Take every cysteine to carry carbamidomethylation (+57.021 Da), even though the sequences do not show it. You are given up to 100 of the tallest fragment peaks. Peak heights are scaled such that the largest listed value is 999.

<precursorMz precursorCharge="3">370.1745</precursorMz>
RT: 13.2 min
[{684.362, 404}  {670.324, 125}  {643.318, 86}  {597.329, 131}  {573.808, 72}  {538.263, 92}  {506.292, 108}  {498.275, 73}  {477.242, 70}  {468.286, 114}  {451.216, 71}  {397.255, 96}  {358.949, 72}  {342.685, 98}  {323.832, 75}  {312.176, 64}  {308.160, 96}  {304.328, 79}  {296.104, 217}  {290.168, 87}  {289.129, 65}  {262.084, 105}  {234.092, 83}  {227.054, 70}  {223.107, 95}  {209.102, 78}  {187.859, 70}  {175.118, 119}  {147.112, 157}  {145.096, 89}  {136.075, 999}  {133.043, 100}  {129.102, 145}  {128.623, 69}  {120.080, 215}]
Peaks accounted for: 147.112 y1 +K; 397.255 y3 +HL; 468.286 y4 +A; 597.329 y5 +E; 684.362 y6 +S; 342.685 y6(2+); 262.084 b2 +TC; 129.102 y1-H2O; 290.168 y5-H2O(2+); 234.092 a2; 209.102 internal AH; 133.043 imm. C(cam); 136.075 imm. Y
Peptide call: TCYSEAHLK
Confidence in the match: almost certain
Formula: C47H73N13O16S; Theoretical neutral mass: 1107.5019 Da; Error: -0.2 ppm; Share of listed intensity explained: 55%; Backbone bonds with an ion: 6 of 8; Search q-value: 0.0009; Protein: Cell surface receptor daf-4 (daf-4, P50488); Location: 110-118; Taxon: Caenorhabditis elegans; Measured neutral mass: 1107.502 Da; Order taken from the database: T1-C2, H7-L8

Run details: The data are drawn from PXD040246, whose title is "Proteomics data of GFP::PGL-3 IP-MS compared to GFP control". The specimen is from Caenorhabditis elegans. Conditions of this sample: material: embryos; treatment: heat stress (26 °C); extract: GFP-Trap immunoprecipitation. Digested with trypsin. Instrument used: Orbitrap Exploris 480. Fragmentation used: HCD.